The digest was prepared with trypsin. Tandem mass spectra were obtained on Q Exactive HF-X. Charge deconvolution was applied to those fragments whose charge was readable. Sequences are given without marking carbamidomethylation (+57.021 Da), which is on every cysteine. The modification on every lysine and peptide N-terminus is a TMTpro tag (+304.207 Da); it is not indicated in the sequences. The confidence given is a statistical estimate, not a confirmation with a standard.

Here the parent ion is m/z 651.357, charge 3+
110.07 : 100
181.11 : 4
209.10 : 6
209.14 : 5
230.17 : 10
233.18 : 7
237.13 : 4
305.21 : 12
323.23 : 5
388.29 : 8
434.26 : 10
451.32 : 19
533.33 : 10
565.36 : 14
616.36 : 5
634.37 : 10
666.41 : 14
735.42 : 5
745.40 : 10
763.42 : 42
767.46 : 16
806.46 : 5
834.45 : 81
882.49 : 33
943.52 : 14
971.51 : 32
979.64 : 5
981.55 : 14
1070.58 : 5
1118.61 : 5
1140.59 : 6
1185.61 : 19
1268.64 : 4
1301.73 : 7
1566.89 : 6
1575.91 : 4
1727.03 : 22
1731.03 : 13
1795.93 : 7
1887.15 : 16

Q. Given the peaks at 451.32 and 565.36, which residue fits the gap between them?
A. Observed 114.04, residue mass 114.04, matched to asparagine (N).

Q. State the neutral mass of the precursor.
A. Taking the proton mass 1.00728 off the m/z and then multiplying by 3 gives 1951.049 Da.

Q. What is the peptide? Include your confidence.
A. EVTEAHVDTTNK, 0.99

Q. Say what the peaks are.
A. [(451.32, "y1"), (565.36, "y2"), (666.41, "y3"), (767.46, "y4"), (882.49, "y5"), (981.55, "y6"), (1118.61, "y7"), (434.26, "b1"), (533.33, "b2"), (634.37, "b3"), (763.42, "b4"), (834.45, "b5"), (971.51, "b6"), (1070.58, "b7"), (1185.61, "b8"), (616.36, "b3-H2O"), (745.40, "b4-H2O"), (1268.64, "b9-H2O"), (735.42, "a4"), (806.46, "a5"), (943.52, "a6"), (181.11, "internal AH-CO"), (209.10, "internal AH"), (209.14, "internal HV-CO"), (237.13, "internal HV"), (110.07, "immonium H"), (305.21, "whole tag")]

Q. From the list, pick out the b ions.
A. b1, b2, b3, b4, b5, b6, b7 and b8.

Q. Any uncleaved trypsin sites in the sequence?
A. No missed sites.

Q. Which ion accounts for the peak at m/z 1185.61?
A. The peak at m/z 1185.61 belongs to b8, i.e. the first 8 residues (EVTEAHVD), charge 1+.